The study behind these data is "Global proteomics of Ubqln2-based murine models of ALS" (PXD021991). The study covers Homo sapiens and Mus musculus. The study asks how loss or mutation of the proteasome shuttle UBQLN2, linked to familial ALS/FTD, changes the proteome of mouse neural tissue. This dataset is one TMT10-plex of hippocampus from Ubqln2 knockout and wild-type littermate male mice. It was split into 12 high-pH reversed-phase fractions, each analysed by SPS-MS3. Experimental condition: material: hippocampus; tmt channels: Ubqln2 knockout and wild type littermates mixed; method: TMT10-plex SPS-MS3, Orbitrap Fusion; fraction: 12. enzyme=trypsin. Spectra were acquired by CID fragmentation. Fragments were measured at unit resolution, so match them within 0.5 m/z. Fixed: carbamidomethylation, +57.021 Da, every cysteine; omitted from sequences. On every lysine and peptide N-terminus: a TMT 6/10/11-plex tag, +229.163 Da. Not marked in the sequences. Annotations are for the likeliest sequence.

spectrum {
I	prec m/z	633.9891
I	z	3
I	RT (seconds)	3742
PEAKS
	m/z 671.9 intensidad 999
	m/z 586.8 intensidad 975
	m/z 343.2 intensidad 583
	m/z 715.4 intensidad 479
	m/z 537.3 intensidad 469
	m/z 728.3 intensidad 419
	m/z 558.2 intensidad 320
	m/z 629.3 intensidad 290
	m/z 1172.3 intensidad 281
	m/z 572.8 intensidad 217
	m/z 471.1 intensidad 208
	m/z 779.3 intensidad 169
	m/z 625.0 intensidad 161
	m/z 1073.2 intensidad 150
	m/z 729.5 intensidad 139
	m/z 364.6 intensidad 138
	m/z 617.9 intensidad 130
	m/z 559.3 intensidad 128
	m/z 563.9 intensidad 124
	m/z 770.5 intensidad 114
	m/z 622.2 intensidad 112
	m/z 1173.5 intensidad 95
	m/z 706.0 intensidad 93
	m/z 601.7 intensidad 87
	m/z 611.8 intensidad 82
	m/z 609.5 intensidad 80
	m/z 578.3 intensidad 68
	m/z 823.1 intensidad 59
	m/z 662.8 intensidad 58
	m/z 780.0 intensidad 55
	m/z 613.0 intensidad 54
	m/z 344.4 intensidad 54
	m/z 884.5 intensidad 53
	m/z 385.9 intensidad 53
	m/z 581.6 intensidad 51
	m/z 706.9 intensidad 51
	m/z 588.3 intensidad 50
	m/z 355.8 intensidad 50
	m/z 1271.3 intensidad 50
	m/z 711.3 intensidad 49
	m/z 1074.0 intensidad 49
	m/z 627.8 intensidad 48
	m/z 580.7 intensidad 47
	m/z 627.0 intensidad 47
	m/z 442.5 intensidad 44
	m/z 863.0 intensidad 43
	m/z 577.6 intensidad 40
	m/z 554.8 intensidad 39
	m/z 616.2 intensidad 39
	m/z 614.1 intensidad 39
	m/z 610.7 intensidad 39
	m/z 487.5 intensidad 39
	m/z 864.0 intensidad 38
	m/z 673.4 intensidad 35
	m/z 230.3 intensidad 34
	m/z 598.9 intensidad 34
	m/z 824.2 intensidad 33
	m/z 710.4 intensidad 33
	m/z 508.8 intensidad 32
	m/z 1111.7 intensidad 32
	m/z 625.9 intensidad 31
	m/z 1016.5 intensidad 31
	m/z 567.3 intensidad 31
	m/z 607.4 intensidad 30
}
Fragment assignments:
343.2 → y3+ +PAR
471.1 → y4+ +Q
558.2 → y5+ +S
629.3 → y6+ +A
728.3 → y7+ +V
364.6 → y7++
884.5 → y9+ +GV
622.2 → y12++ +N(+0.98)QD
1016.5 → b7+
1073.2 → b8+ +G
537.3 → b8++
1172.3 → b9+ +V
586.8 → b9++
1271.3 → b10+ +V
671.9 → b11++ +A
715.4 → b12++ +S
779.3 → b13++ +Q
710.4 → y7-H2O+
711.3 → y7-NH3+
662.8 → b11-H2O++
770.5 → b13-H2O++
559.3 → y5+ isotope
729.5 → y7+ isotope
1074.0 → b8+ isotope
1173.5 → b9+ isotope
Candidate: AWGNN(+0.98)QDGVVASQPAR
P(correct): 45%
Other possibilities: AWGNNQ(+0.98)DGVVASQPAR, 25%; AWGN(+0.98)NQDGVVASQPAR, 25%
Protein match: Synaptosomal-associated protein 25 (SNAP25, P60880)
Location: 104-119
Observed mass: 1898.945 Da